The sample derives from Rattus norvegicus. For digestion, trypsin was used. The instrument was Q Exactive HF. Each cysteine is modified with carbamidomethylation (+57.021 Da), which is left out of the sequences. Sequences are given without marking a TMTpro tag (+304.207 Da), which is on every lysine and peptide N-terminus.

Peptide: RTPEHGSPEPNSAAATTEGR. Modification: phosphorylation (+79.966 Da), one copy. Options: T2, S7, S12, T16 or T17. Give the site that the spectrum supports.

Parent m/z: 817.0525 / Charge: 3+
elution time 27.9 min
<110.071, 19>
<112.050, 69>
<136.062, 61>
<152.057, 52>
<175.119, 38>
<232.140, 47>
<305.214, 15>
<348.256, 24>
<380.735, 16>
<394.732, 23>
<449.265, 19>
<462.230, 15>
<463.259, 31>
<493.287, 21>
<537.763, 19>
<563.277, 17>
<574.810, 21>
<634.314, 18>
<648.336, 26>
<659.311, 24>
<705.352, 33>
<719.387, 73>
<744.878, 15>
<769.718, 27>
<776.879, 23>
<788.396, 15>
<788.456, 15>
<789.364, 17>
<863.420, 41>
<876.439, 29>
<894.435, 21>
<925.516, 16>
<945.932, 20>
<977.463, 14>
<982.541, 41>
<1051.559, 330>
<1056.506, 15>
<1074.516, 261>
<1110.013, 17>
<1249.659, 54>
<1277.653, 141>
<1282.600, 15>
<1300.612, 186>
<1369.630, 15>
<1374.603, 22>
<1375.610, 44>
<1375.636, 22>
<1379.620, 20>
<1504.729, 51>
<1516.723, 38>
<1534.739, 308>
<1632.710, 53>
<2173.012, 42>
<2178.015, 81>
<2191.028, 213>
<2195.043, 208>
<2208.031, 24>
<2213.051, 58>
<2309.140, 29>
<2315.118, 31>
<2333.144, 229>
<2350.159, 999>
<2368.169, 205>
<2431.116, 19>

A modification at S7 accounts for b4++ at 394.732, b5++ at 463.259 and b6+ at 982.541, whereas one at T2 does not. What is seen for y9+ at 863.420, y11+ at 1074.516 and y13+ at 1300.612 fits S7 and does not fit S12. y9+ at 863.420, y11+ at 1074.516 and y13+ at 1300.612 will fit S7 but will not fit T16. The modification is placed on S7, which gives RTPEHGS[Phospho]PEPNSAAATTEGR.

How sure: secure, 99%
Fragment assignments: b7-H3PO4+ at 1051.559 | y11+ at 1074.516 | y13+ at 1300.612 | b9-H3PO4+ at 1277.653 | y2+ at 232.140 | b6+ at 982.541 | y9+ at 863.420 | y1+ at 175.119 | y7+ at 705.352 | b5++ at 463.259 | b4++ at 394.732 | b9+ at 1375.636 | b8-H3PO4++ at 574.810 | y19-H3PO4++ at 945.932 | H immonium at 110.071 | y11++ at 537.763 | y6+ at 634.314 | y5+ at 563.277 | b5+ at 925.516 | cleaved tag at 305.214 | y4+ at 462.230 | y11-H2O+ at 1056.506 | b12-H3PO4++ at 788.396 | y13-H2O+ at 1282.600 | y14-H3PO4+ at 1369.630 | b4+ at 788.456 | b11-H3PO4++ at 744.878 | y10+ at 977.463